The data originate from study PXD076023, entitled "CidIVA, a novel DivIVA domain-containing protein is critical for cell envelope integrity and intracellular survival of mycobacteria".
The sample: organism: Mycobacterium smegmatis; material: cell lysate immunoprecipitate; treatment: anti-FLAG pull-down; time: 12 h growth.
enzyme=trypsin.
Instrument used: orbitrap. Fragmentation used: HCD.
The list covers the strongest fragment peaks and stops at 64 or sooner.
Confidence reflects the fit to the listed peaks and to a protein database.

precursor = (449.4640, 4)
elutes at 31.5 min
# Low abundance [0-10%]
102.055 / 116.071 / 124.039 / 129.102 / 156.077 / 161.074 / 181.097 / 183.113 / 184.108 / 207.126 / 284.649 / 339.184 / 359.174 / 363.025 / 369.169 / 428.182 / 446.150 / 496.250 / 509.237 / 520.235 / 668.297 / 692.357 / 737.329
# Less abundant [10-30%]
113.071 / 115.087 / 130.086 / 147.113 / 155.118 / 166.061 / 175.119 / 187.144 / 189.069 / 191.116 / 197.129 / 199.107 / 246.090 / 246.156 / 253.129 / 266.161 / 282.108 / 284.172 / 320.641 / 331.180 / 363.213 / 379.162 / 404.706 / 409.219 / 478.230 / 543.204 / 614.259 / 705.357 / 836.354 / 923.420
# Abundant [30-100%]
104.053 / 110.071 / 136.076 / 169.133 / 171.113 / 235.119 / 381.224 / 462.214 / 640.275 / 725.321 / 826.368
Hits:
* MGGLTTDPVPTGGDDPHK (confidence 0.99)
Chemical formula: C75H119N21O28S
Monoisotopic mass: 1793.8254 Da
Precursor mass error: +0.8 ppm
Share of listed intensity explained: 62%
Bond coverage: 11 of 17
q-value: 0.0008
Assignments: 147.113 -> y1 | 284.172 -> y2 | 381.224 -> y3 | 191.116 -> y3++ | 496.250 -> y4 | 668.297 -> y6 | 725.321 -> y7 | 826.368 -> y8 | 923.420 -> y9 | 462.214 -> y9++ | 189.069 -> b2 | 246.090 -> b3 | 359.174 -> b4 | 129.102 -> y1-H2O | 130.086 -> y1-NH3 | 266.161 -> y2-H2O | 363.213 -> y3-H2O | 161.074 -> a2 | 331.180 -> a4 | 169.133 -> int(PV-CO) | 171.113 -> int(GL) | 181.097 -> int(PT-H2O) | 197.129 -> int(PV) | 199.107 -> int(PT) | 207.126 -> int(PH-CO) | 235.119 -> int(PH) | 543.204 -> int(PTGGDD) | 104.053 -> M immonium | 110.071 -> H immonium